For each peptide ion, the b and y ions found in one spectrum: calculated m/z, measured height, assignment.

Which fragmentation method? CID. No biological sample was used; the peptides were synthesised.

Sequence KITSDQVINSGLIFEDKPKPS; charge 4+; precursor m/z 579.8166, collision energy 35
337.179 3 b6^2+
343.234 1 b3
386.714 7 b7^2+
430.266 2 b4
443.256 16 b8^2+
474.245 1 y8^2+
477.921 8 y13^3+
500.277 4 b9^2+
515.615 26 y14^3+
530.787 2 y9^2+
543.793 6 b10^2+
545.293 11 b5
548.638 3 y15^3+
556.345 2 y5
587.329 2 y10^2+
591.324 2 y16^3+
615.840 18 y11^2+
628.846 1 b12^2+
629.667 1 y17^3+
659.356 18 y12^2+
673.352 17 b6
685.388 2 b13^2+
692.360 5 y19^3+
716.378 100 y13^2+
737.739 1 b20^3+
758.922 8 b14^2+
772.420 50 b7
822.454 10 y15^2+
823.443 4 b15^2+
885.504 3 b8
886.483 2 y16^2+

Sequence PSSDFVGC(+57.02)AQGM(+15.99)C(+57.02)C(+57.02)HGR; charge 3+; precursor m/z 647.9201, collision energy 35
185.092 2 b2
232.140 4 y2
265.119 3 y4^2+
272.124 2 b3
369.199 7 y3
387.151 15 b4
418.652 2 y6^2+
447.162 8 y7^2+
511.192 2 y8^2+
529.230 4 y4
534.219 10 b5
546.710 12 y9^2+
626.726 65 y10^2+
633.288 12 b6
655.236 9 y11^2+
689.261 10 y5
690.309 3 b7
704.771 40 y12^2+
778.305 39 y13^2+
836.296 22 y6
850.340 12 b8
855.810 3 b15^2+
879.334 100 y15^2+
884.321 4 b16^2+
893.318 14 y7
921.377 1 b9
922.850 71 y16^2+
1021.376 4 y8
1049.436 2 b10
1092.413 4 y9
1309.465 2 y11

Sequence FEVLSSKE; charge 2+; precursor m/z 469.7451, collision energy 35
148.060 6 y1
276.155 4 y2
277.118 74 b2
331.690 1 y6^2+
363.187 8 y3
376.187 35 b3
396.211 4 y7^2+
450.219 35 y4
489.271 10 b4
563.304 49 y5
576.303 4 b5
662.372 100 y6
663.335 31 b6
791.415 19 y7

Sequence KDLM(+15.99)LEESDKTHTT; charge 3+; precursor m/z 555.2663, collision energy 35
221.113 8 y2
244.129 4 b2
294.161 8 y5^2+
357.213 4 b3
373.691 4 b6^2+
395.190 12 y7^2+
438.213 4 b7^2+
459.220 15 y4
481.729 15 b8^2+
504.249 31 b4
524.233 19 y9^2+
539.242 8 b9^2+
587.315 8 y5
603.290 4 b10^2+
617.333 12 b5
653.813 4 b11^2+
654.293 8 y11^2+
702.342 15 y6
710.835 8 y12^2+
722.343 100 b12^2+
746.375 23 b6
768.348 77 y13^2+
772.867 31 b13^2+
789.374 15 y7
875.418 12 b7
918.416 8 y8
1077.477 8 b9

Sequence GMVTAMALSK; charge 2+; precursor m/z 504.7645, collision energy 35
189.069 27 b2
234.145 14 y2
288.138 27 b3
347.229 11 y3
361.199 2 y7^2+
389.185 23 b4
410.733 42 y8^2+
418.266 14 y4
460.222 22 b5
476.254 5 y9^2+
549.307 41 y5
591.263 16 b6
620.344 34 y6
662.300 9 b7
721.391 100 y7
775.384 23 b8
820.460 66 y8
862.416 8 b9

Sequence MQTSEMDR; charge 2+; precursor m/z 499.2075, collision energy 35
175.119 2 y1
260.106 38 b2
290.146 2 y2
361.154 11 b3
421.186 5 y3
433.687 6 y7^2+
550.229 5 y4
577.229 2 b5
637.261 21 y5
738.309 100 y6
823.296 2 b7
866.367 6 y7

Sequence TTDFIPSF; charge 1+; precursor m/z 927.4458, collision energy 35
318.130 2 b3
350.171 34 y3
463.255 4 y4
465.198 14 b4
578.282 100 b5
610.324 2 y5
675.335 3 b6
725.350 3 y6
762.367 8 b7

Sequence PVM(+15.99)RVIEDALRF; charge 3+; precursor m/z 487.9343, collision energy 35
166.086 4 y1
197.128 6 b2
250.636 2 b4^2+
300.170 6 b5^2+
311.171 1 y5^2+
322.187 2 y2
356.712 8 b6^2+
421.234 7 b7^2+
435.271 5 y3
478.747 11 b8^2+
506.309 9 y4
514.266 2 b9^2+
559.819 2 y9^2+
599.333 3 b5
621.336 11 y5
633.337 100 y10^2+
648.858 4 b11^2+
682.871 30 y11^2+
712.417 2 b6
750.378 11 y6
863.462 2 y7

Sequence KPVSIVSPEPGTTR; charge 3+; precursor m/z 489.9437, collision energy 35
266.148 90 y5^2+
276.167 1 y2
312.708 2 b6^2+
325.223 2 b3
356.224 14 b7^2+
377.214 3 y3
379.196 83 y7^2+
404.750 7 b8^2+
412.255 2 b4
422.712 39 y8^2+
434.236 15 y4
469.271 75 b9^2+
472.246 5 y9^2+
517.798 6 b10^2+
525.340 8 b5
528.788 1 y10^2+
531.289 100 y5
546.308 2 b11^2+
621.838 2 y12^2+
624.408 29 b6
660.331 5 y6
670.364 4 y13^2+
711.440 58 b7
757.384 17 y7
844.416 4 y8
937.535 30 b9

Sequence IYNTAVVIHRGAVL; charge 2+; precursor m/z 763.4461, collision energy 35
277.155 2 b2
383.240 1 y7^2+
391.198 4 b3
432.774 3 y8^2+
482.309 2 y9^2+
492.245 2 b4
515.330 20 y5
517.827 5 y10^2+
563.282 8 b5
568.351 2 y11^2+
584.335 8 b10^2+
612.846 5 b11^2+
625.372 20 y12^2+
648.365 61 b12^2+
652.389 44 y6
662.351 16 b6
697.899 100 b13^2+
706.904 20 y13^2+
864.541 50 y8
874.503 3 b8
963.610 45 y9
1011.562 12 b9
1034.647 13 y10
1135.695 6 y11
1167.663 4 b10
1249.738 5 y12

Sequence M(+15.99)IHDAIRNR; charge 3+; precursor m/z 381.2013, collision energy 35
175.119 1 y1
261.127 3 b2
315.196 31 y5^2+
372.709 15 y6^2+
398.186 2 b3
441.239 100 y7^2+
484.243 1 b8^2+
497.781 10 y8^2+
513.213 5 b4

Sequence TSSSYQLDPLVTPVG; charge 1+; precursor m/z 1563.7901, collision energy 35
526.214 2 b5
654.273 1 b6
682.413 21 y7
767.357 2 b7
797.440 5 y8
882.384 12 b8
910.524 2 y9
1038.583 2 y10
1092.521 15 b10
1191.589 100 b11
1201.646 2 y11
1288.678 1 y12
1292.637 90 b12
1375.710 1 y13
1389.690 2 b13
1488.758 16 b14